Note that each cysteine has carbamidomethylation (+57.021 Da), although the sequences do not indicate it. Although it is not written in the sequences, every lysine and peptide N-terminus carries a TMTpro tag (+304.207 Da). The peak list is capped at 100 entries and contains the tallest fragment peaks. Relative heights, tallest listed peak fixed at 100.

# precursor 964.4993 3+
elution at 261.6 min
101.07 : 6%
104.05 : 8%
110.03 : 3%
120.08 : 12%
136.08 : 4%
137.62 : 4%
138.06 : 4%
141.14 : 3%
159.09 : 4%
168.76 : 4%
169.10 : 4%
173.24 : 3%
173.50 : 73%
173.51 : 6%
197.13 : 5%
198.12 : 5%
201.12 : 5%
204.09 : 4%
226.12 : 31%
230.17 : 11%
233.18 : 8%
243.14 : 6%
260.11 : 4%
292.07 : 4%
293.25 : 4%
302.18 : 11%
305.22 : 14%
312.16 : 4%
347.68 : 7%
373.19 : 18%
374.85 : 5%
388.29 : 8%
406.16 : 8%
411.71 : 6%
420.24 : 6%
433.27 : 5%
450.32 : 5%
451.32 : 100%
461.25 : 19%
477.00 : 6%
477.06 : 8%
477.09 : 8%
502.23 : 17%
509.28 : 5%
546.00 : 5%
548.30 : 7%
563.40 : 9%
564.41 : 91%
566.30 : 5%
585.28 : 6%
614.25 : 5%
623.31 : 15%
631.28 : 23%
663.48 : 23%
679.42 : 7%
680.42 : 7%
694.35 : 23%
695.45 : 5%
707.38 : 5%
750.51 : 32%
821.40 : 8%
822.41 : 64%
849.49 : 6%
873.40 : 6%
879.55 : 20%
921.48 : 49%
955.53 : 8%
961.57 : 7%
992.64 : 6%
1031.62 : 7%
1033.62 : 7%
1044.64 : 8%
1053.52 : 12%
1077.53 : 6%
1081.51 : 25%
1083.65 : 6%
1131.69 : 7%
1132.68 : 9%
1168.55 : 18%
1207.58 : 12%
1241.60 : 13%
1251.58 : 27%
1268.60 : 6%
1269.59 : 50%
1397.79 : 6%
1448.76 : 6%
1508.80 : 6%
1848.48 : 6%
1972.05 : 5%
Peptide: GTCAQVCSTPQFEELESVLK (confident)
Modifications: only the fixed ones
Elemental formula: C112[13C]14H205N27[15N]4O41S2
Intensity explained: 62%
Backbone bonds with an ion: 14 of 19
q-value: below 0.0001
Neutral mass: 2890.476 Da
Peak assignments: 451.32 (y1), 564.41 (y2), 663.48 (y3), 750.51 (y4), 879.55 (y5), 992.64 (y6), 1397.79 (y9), 623.31 (b3), 694.35 (b4), 822.41 (b5), 921.48 (b6), 1081.51 (b7), 1168.55 (b8), 1269.59 (b9), 1251.58 (b9-H2O), 1053.52 (a7), 1241.60 (a9), 198.12 (int PQ-CO), 226.12 (int PQ), 243.14 (int EL), 260.11 (int VC), 373.19 (int PQF), 406.16 (int FEE), 502.23 (int PQFE), 631.28 (int PQFEE), 101.07 (imm. Q), 120.08 (imm. F), 305.22 (tag ion)

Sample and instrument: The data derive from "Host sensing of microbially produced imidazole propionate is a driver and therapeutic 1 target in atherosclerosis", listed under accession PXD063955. The sample is from Mus musculus. Protease used: trypsin. How were the spectra acquired? On Orbitrap Fusion, using HCD.